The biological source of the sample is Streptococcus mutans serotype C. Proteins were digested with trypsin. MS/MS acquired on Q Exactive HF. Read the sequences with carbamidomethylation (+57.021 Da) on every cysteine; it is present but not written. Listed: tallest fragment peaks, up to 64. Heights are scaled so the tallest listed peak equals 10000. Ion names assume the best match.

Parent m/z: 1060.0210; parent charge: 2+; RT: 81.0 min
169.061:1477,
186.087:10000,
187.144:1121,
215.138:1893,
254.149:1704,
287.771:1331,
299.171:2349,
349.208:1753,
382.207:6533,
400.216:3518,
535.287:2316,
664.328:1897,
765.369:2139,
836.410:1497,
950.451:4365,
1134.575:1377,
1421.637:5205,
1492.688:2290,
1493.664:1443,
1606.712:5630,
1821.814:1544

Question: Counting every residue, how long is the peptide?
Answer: Its length is 20 residues.

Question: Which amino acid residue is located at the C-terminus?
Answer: Lysine, i.e. K.

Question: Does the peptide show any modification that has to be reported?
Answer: No, none.

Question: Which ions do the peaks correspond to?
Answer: 349.208 (y3), 535.287 (y4), 664.328 (y5), 765.369 (y6), 836.410 (y7), 950.451 (y8), 1134.575 (y10), 1421.637 (y13), 1492.688 (y14), 1606.712 (y15), 186.087 (b2), 299.171 (b3), 400.216 (b4), 169.061 (b2-NH3), 382.207 (b4-H2O), 187.144 (internal IT-CO), 215.138 (internal IT)

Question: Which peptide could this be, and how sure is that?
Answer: GQITINAGDDAINATEWTTK
How sure: 99%
Other contenders: nothing close

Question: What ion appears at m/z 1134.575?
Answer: Identity of m/z 1134.575: y10 - the last 10 residues (AINATEWTTK), charge 1+.

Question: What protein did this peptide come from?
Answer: Carbohydrate-binding domain-containing protein (IGS65_007965, A0AAX1K1I4), residues 397 to 416.